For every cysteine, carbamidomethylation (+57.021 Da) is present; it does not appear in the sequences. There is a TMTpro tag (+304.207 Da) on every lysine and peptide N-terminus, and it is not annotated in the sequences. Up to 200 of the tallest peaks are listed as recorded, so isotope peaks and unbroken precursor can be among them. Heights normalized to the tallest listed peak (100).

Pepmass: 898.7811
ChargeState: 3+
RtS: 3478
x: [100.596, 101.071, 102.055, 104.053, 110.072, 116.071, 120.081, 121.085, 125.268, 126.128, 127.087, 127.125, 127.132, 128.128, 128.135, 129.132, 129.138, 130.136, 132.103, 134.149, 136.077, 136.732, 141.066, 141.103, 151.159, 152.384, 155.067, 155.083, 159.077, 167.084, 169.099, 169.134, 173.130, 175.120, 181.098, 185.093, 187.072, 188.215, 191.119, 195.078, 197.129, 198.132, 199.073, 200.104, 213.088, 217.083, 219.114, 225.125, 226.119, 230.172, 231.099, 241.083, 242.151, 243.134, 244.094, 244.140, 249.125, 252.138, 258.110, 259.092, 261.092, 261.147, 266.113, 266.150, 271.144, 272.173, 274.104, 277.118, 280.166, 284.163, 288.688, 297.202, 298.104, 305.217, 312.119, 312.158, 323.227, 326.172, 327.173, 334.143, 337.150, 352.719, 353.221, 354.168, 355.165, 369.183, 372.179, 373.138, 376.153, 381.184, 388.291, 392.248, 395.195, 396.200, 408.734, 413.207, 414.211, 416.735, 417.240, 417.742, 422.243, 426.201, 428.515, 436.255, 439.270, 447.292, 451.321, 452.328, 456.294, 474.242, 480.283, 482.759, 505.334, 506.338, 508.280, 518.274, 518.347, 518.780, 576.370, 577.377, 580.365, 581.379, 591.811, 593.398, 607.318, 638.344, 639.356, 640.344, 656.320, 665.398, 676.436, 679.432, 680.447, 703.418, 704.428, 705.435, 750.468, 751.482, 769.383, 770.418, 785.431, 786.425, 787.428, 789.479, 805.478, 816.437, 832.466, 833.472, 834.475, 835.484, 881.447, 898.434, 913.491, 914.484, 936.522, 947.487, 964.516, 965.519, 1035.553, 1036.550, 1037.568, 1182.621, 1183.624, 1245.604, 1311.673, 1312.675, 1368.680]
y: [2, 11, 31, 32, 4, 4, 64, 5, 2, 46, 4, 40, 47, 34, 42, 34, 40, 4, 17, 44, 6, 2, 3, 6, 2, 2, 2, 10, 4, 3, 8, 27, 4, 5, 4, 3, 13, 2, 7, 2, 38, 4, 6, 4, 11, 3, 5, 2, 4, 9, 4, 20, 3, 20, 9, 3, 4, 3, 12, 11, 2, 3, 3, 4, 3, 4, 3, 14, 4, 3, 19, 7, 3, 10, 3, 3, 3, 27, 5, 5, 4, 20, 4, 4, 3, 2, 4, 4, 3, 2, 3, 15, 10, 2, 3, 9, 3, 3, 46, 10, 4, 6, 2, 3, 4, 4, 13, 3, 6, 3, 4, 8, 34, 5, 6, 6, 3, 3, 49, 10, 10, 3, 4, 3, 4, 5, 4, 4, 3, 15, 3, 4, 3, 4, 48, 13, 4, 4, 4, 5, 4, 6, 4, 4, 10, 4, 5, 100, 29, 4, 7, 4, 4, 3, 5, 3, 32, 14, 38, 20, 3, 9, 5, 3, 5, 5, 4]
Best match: SLAQEMAFEGPAPVESLGGEEEI (90%)
Mods: only the fixed ones; Molecular formula: C111[13C]7H185N25[15N]2O42S; Theoretical neutral mass: 2693.3067 Da; Precursor error: +5.5 ppm; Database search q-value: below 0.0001; Source protein: Dickkopf-related protein 3 (Dkk3, Q9QUN9); Residues: 327-349; Precursor neutral mass: 2693.321 Da; Order not shown by the fragments: P11-E21, E22-I23
Assigned peaks: 261.147 is y2 | 392.248 is b1 | 505.334 is b2 | 576.370 is b3 | 704.428 is b4 | 833.472 is b5 | 964.516 is b6 | 1035.553 is b7 | 1182.621 is b8 | 1311.673 is b9 | 1368.680 is b10 | 243.134 is y2-H2O | 372.179 is y3-H2O | 816.437 is b5-NH3 | 947.487 is b6-NH3 | 676.436 is a4 | 805.478 is a5 | 936.522 is a6 | 127.087 is internal GP-CO | 141.103 is internal PA-CO | 155.083 is internal GP | 159.077 is internal EG-CO | 169.099 is internal PA | 169.134 is internal PV-CO | 187.072 is internal EG | 191.119 is internal AF-CO | 197.129 is internal PV | 199.073 is internal ES-H2O | 200.104 is internal AQ | 217.083 is internal ES | 219.114 is internal AF | 226.119 is internal GPA | 231.099 is internal EE-CO | 241.083 is internal EE-H2O | 244.094 is internal GGE | 249.125 is internal FE-CO | 258.110 is internal QE | 259.092 is internal EE | 261.092 is internal EM | 266.150 is internal PAP | 277.118 is internal FE | 326.172 is internal PVE | 334.143 is internal FEG | 355.165 is internal EGPA | 373.138 is internal GGEE | 413.207 is internal PVES | 101.071 is immonium Q | 102.055 is immonium E | 104.053 is immonium M | 120.081 is immonium F | 305.217 is tag ion | 126.128 is tag reporter | 127.125 is tag reporter | 127.132 is tag reporter | 128.128 is tag reporter | 128.135 is tag reporter | 129.132 is tag reporter | 129.138 is tag reporter | 130.136 is tag reporter | 134.149 is tag reporter | 121.085 is immonium F isotope | 198.132 is internal PV isotope | 244.140 is y2-H2O isotope | 327.173 is internal PVE isotope | 414.211 is internal PVES isotope | 506.338 is b2 isotope | 577.377 is b3 isotope | 705.435 is b4 isotope | 834.475 is b5 isotope | 835.484 is b5 2nd isotope | 965.519 is b6 isotope | 1036.550 is b7 isotope | 1183.624 is b8 isotope | 1312.675 is b9 isotope

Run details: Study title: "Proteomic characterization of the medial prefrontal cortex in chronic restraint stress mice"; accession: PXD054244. Origin (species): Mus musculus. Sample conditions: material: medial prefrontal cortex. Proteolytic enzyme: trypsin. The instrument in this experiment was Orbitrap Fusion Lumos.